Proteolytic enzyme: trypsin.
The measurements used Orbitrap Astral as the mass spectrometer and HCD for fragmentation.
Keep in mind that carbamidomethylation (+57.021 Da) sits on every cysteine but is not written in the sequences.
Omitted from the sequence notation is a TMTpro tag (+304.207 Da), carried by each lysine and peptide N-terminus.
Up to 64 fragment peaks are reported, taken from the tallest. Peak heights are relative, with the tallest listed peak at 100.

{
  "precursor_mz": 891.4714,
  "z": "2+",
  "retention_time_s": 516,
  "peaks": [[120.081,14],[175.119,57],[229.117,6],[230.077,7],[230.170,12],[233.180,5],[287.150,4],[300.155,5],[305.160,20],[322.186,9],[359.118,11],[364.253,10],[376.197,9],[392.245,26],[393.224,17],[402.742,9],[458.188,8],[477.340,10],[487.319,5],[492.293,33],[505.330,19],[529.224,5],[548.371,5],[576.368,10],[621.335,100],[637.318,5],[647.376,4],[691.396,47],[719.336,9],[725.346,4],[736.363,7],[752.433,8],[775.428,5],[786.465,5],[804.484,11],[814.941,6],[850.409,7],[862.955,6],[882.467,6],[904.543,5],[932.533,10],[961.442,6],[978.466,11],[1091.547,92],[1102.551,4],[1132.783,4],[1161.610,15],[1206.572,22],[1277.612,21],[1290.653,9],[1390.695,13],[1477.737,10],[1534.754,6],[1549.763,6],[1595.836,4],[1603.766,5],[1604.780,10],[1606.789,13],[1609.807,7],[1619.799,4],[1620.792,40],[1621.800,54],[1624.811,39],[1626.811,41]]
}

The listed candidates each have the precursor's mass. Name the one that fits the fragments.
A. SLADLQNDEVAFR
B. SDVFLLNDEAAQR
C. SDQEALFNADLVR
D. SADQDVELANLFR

Candidate A: SLADLQNDEVAFR.

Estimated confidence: 0.99
Matched peaks: 175.119 y1, 322.186 y2, 393.224 y3, 492.293 y4, 621.335 y5, 736.363 y6, 850.409 y7, 978.466 y8, 1091.547 y9, 1206.572 y10, 1277.612 y11, 1390.695 y12, 392.245 b1, 505.330 b2, 576.368 b3, 691.396 b4, 804.484 b5, 932.533 b6, 1161.610 b8, 1290.653 b9, 305.160 y2-NH3, 376.197 y3-NH3, 719.336 y6-NH3, 961.442 y8-NH3, 487.319 b2-H2O, 786.465 b5-H2O, 364.253 a1, 477.340 a2, 548.371 a3, 904.543 a6, 882.467 p-H2O²⁺, 229.117 internal DL, 230.077 internal ND, 300.155 internal LAD, 359.118 internal NDE, 458.188 internal NDEV, 120.081 Imm-F